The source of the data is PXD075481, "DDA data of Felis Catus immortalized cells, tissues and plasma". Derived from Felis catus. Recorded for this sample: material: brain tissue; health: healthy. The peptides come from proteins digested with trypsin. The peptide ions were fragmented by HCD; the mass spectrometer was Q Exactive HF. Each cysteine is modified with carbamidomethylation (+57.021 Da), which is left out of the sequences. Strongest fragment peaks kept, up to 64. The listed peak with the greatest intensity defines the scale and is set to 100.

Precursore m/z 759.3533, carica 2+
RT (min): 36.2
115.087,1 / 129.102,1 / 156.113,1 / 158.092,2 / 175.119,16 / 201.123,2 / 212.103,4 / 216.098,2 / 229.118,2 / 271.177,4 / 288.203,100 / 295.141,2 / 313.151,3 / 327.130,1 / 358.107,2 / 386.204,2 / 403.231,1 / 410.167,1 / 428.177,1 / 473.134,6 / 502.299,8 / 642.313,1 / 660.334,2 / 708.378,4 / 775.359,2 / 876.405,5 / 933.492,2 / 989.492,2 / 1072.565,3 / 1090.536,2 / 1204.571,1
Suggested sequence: TDPNTLTDEEINR
Confidence: 0.99
Other contenders: none close
Mods: none
Calculated mass: 1516.7005 Da
Precursor error: -5.6 ppm
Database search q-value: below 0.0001
Protein: C-1-tetrahydrofolate synthase, cytoplasmic (MTHFD1, A0ABI8A560)
Location: 505-517
Species: Felis catus
Neutral mass: 1516.692 Da
Residues the ladder does not order: T1-P3, E9-N12
Assignments:
y1+	175.119
y5+	660.334
y6+	775.359
y7+	876.405
y8+	989.492
y9+	1090.536
y10+	1204.571
b4+	428.177
b6+	642.313
y1-NH3+	158.092
b4-H2O+	410.167